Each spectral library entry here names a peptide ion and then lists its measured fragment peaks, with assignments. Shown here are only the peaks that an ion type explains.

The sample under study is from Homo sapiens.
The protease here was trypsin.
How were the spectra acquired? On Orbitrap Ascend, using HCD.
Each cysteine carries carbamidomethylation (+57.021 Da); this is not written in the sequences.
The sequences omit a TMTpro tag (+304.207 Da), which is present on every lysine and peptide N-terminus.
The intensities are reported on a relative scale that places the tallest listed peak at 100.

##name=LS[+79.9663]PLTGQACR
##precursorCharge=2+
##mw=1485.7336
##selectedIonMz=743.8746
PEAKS
158.092, 1 [y1-NH3]; 175.119, 4 [y1]; 305.214, 2 [tag ion]; 318.123, 3 [y2-NH3]; 389.159, 1 [y3-NH3]
390.303, 3 [a1]; 406.186, 1 [y3]; 418.298, 6 [b1]; 487.319, 20 [b2-H3PO4]; 591.266, 6 [y5]
692.313, 3 [y6]; 694.885, 100 [precursor-H3PO4 2+]; 697.456, 2 [b4-H3PO4]; 734.868, 4 [precursor-H2O 2+]; 798.505, 1 [b5-H3PO4]
884.439, 2 [y8-H2O]; 885.425, 1 [y8-NH3]; 902.449, 37 [y8]; 971.472, 5 [y9-H3PO4]; 983.583, 1 [b7-H3PO4]
1054.624, 1 [b8-H3PO4]
How sure: near certain

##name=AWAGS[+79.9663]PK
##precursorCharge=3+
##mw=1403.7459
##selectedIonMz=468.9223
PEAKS
159.092, 40 [Imm-W]; 274.690, 57 [y2 2+]; 305.214, 18 [tag ion]; 309.201, 11 [y3-H3PO4 2+]; 337.712, 100 [y4-H3PO4 2+]
348.256, 11 [a1]; 376.251, 86 [b1]; 436.264, 23 [precursor-H3PO4 3+]; 451.320, 100 [y1]; 534.336, 18 [a2]
548.373, 30 [y2]; 562.331, 92 [b2]; 605.373, 10 [a3]; 617.394, 6 [y3-H3PO4]; 633.368, 62 [b3]
674.416, 61 [y4-H3PO4]; 690.390, 9 [b4]; 745.453, 10 [y5-H3PO4]; 759.411, 24 [b5-H3PO4]; 931.532, 2 [y6-H3PO4]
How sure: near certain

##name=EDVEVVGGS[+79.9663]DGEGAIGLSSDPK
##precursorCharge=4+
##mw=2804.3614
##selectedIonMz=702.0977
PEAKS
143.118, 6 [int IG-CO]; 171.113, 2 [int IG]; 201.123, 2 [int LS]; 258.145, 3 [int GLS]; 272.087, 6 [int SSD-H2O]
274.690, 32 [y2 2+]; 290.098, 3 [int SSD]; 305.214, 2 [tag ion]; 332.203, 2 [y3 2+]; 434.257, 2 [b1]
451.320, 16 [y1]; 548.373, 100 [y2]; 549.284, 14 [b2]; 648.353, 15 [b3]; 663.400, 8 [y3]
749.398, 4 [a4]; 750.431, 8 [y4]; 777.395, 76 [b4]; 837.463, 14 [y5]; 848.468, 4 [a5]
858.452, 2 [b5-H2O]; 876.463, 59 [b5]; 957.522, 2 [b6-H2O]; 975.531, 35 [b6]; 1007.569, 11 [y7]
1032.553, 6 [b7]; 1120.653, 3 [y8]
How sure: near certain

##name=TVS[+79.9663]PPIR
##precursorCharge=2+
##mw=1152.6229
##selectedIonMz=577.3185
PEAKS
175.119, 7 [y1]; 368.228, 1 [y3-NH3]; 406.262, 3 [b1]; 464.297, 1 [y4-H2O]; 465.281, 3 [y4-NH3]
482.308, 42 [y4]; 505.330, 2 [b2]; 528.330, 100 [precursor-H3PO4 2+]; 568.312, 1 [precursor-H2O 2+]; 574.352, 28 [b3-H3PO4]
650.400, 1 [y6-H3PO4]; 881.544, 2 [b6-H3PO4]
How sure: near certain

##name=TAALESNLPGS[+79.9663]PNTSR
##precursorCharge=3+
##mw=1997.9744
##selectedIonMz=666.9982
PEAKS
155.081, 3 [int PG]; 175.119, 3 [y1]; 184.071, 2 [int SN-H2O]; 202.082, 8 [int SN]; 243.134, 5 [int LE]
262.151, 5 [y2]; 322.079, 7 [int PGS[+79.9663]]; 322.161, 14 [y6-H3PO4 2+]; 363.198, 5 [y3]; 399.198, 9 [y8-H3PO4 2+]
406.262, 7 [b1]; 448.186, 22 [y8 2+]; 477.242, 3 [y4]; 477.299, 14 [b2]; 520.341, 3 [a3]
548.336, 69 [b3]; 574.294, 41 [y5]; 643.315, 7 [y6-H3PO4]; 661.421, 57 [b4]; 700.336, 19 [y7-H3PO4]
741.293, 3 [y6]; 790.463, 29 [b5]; 797.389, 100 [y8-H3PO4]; 798.315, 4 [y7]; 859.483, 20 [b6-H2O]
877.355, 5 [y8-H2O]; 877.494, 11 [b6]; 895.365, 50 [y8]; 910.473, 5 [y9-H3PO4]; 963.543, 5 [a7]
973.527, 9 [b7-H2O]; 991.537, 30 [b7]; 1104.621, 10 [b8]; 1111.549, 3 [y11-H3PO4]
How sure: near certain

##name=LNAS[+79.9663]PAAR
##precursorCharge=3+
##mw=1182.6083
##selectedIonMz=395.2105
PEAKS
141.102, 6 [int PA-CO]; 158.092, 16 [y1-NH3]; 169.097, 5 [int PA]; 175.119, 51 [y1]; 207.626, 23 [y4 2+]
229.129, 10 [y2-NH3]; 242.137, 7 [y5-H3PO4 2+]; 246.156, 26 [y2]; 277.656, 6 [y6-H3PO4 2+]; 300.166, 6 [y3-NH3]
305.214, 54 [tag ion]; 317.193, 100 [y3]; 362.551, 4 [precursor-H3PO4 3+]; 390.303, 25 [a1]; 397.219, 6 [y4-NH3]
414.245, 52 [y4]; 418.298, 67 [b1]; 483.267, 10 [y5-H3PO4]; 504.346, 7 [a2]; 532.341, 44 [b2]
554.304, 36 [y6-H3PO4]; 585.368, 8 [b3-H2O]; 603.379, 5 [b3]; 668.347, 23 [y7-H3PO4]; 672.401, 7 [b4-H3PO4]
How sure: near certain